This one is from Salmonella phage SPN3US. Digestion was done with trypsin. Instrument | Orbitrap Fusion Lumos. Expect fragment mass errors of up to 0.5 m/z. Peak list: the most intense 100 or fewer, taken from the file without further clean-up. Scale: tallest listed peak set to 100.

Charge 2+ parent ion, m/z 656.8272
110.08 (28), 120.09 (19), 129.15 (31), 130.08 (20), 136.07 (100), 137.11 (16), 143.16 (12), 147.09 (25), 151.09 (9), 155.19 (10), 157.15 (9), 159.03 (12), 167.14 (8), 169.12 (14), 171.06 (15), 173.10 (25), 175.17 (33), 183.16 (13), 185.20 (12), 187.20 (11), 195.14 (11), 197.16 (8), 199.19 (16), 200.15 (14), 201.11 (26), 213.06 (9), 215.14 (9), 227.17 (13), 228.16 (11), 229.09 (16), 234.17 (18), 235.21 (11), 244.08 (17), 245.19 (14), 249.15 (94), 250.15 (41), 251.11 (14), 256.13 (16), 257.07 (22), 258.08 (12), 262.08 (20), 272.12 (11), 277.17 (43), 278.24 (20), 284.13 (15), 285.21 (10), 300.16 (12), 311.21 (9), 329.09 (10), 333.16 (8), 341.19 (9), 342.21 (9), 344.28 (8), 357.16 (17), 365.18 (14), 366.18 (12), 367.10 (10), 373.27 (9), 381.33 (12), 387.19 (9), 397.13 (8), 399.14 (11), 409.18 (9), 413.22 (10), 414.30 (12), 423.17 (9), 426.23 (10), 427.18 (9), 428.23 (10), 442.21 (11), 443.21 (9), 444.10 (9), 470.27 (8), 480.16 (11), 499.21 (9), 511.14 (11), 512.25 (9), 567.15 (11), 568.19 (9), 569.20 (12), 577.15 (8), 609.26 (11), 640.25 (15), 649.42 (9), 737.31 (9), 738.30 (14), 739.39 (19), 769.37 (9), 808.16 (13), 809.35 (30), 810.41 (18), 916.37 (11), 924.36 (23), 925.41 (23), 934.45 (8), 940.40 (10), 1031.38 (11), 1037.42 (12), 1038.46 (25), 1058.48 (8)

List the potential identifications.
- YLIDAGLSDMSK, probability 99%

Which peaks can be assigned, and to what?
147.09 (y1), 234.17 (y2), 365.18 (y3), 480.16 (y4), 567.15 (y5), 737.31 (y7), 277.17 (b2), 129.15 (y1-H2O), 249.15 (a2)

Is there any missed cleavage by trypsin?
No missed cleavages.

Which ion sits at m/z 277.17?
m/z 277.17: b2, the first 2 residues (YL), charge 1+.

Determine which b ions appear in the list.
b2.